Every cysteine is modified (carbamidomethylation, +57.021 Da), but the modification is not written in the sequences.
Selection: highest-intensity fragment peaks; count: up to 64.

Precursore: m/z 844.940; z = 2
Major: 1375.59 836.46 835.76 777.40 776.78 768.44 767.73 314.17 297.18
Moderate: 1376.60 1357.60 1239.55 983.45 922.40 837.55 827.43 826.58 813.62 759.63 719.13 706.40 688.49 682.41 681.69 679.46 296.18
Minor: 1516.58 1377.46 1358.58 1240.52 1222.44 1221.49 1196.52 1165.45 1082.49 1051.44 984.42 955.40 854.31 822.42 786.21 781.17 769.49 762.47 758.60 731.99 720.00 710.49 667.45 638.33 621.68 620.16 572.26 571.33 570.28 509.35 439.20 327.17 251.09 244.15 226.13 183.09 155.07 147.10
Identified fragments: {"155.07": "y(1)", "327.17": "y(3)", "706.40": "y(6)", "922.40": "y(8)", "1051.44": "y(9)", "1165.45": "y(10)", "1375.59": "y(12)", "314.17": "b(2)", "638.33": "b(5)", "854.31": "b(7)", "983.45": "b(8)", "1082.49": "b(9)", "1196.52": "b(10)", "681.69": "b(11)^2", "1357.60": "y(12)-H2O", "296.18": "b(2)-H2O", "297.18": "b(2)-NH3", "955.40": "a(8)", "688.49": "y(12)^2 or y(6)-H2O", "767.73": "b(13)^2 or b(6)", "835.76": "prec-H2O^2", "984.42": "b(8) 13C", "1376.60": "y(12) 13C"}
Leading candidate: FR(+10)PLNESEVNR(+10)GDK(+8), confident, 99%
Mods: a heavy SILAC label on R2, a heavy SILAC label on R11 and a heavy SILAC label on K14; Monoisotopic mass: 1687.8636 Da; Matched intensity: 41%; Backbone bonds with an ion: 10 of 13; Protein: Kinesin-1 heavy chain (KIF5B, P33176); Residues: 15-28; Taxon: Homo sapiens; Residues whose order the peaks leave open: F1-R2, P3-L4, G12-D13

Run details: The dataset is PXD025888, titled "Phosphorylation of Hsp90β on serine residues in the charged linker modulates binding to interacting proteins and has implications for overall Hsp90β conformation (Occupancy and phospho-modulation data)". Source organism: Homo sapiens. Source instrument: Orbitrap Fusion. MS2 resolution: low (0.5 m/z tolerance).